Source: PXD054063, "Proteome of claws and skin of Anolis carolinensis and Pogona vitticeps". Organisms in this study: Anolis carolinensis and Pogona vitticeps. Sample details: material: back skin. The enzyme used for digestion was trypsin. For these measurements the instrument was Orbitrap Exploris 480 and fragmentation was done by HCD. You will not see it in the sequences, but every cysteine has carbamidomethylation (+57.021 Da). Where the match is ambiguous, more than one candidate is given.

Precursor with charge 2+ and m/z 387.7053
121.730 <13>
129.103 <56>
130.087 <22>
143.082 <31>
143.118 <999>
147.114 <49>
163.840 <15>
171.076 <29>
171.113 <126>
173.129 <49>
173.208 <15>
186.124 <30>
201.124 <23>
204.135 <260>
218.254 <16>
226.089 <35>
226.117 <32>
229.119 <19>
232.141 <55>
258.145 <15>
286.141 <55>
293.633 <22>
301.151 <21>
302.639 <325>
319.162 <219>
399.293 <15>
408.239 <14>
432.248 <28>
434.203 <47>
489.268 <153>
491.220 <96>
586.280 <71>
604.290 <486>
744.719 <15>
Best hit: GIDGIDGK
Conf.: 0.99
Chemical formula: C32H55N9O13
Calculated mass: 773.3919 Da
Precursor mass error: +5.3 ppm
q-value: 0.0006
Protein match: Collagen alpha-1(VI) chain (LOC110091157, A0A6J0VGY4)
Taxon: Pogona vitticeps
Measured neutral mass: 773.396 Da
Stretches of unproven order: G1-I2
Fragment matches:
| m/z | ion |
|---|---|
| 143.118 | a2 |
| 604.290 | y6 |
| 204.135 | y2 |
| 319.162 | y3 |
| 489.268 | y5 |
| 171.113 | b2 |
| 586.280 | y6-H2O |
| 129.103 | y1-H2O |
| 286.141 | b3 |
| 147.114 | y1 |
| 186.124 | y2-H2O |
| 432.248 | y4 |
| 201.124 | internal ID-CO |
| 130.087 | y1-NH3 |
| 301.151 | y3-H2O |
| 229.119 | internal ID |
| 258.145 | a3 |